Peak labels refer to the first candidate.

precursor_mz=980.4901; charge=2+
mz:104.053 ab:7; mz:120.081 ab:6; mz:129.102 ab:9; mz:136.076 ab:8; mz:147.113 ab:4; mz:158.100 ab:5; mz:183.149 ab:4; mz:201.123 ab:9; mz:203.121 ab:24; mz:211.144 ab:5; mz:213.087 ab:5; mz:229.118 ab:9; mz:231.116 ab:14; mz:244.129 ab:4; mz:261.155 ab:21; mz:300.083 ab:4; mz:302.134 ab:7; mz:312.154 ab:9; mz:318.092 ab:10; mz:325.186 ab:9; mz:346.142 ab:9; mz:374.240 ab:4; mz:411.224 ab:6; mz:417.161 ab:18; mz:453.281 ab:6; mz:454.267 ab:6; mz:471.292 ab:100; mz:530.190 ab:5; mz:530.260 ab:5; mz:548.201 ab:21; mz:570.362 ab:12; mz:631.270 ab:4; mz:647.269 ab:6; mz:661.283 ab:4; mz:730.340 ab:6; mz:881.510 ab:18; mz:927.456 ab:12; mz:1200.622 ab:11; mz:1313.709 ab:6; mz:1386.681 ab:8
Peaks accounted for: 147.113: y1; 261.155: y2; 374.240: y3; 471.292: y4; 570.362: y5; 881.510: y8; 1200.622: y11; 1313.709: y12; 231.116: b2; 346.142: b3; 548.201: b5; 647.269: b6; 129.102: y1-H2O; 244.129: y2-NH3; 453.281: y4-H2O; 454.267: y4-NH3; 530.190: b5-H2O; 203.121: a2; 183.149: internal PL-CO; 211.144: internal PL; 213.087: internal DP; 300.083: internal DSD-H2O; 302.134: internal VDS; 312.154: internal PDV; 318.092: internal DSD; 325.186: internal PLN; 411.224: internal PDVV; 417.161: internal VDSD; 104.053: M immonium; 120.081: F immonium
Best match: MVDSDVLGFDPDVVPLNK
Confidence: 99%
Modifications: none; Explained intensity: 84%; Backbone bonds with an ion: 11 of 17; Observed mass: 1958.966 Da; Order not fixed by the main ion series: M1-V2, S4-D5, G8-D10, P11-V13

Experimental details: The sample analysed here came from Drosophila melanogaster. The proteins were cleaved with trypsin. The peptide ions were fragmented by HCD; the mass spectrometer was Q Exactive.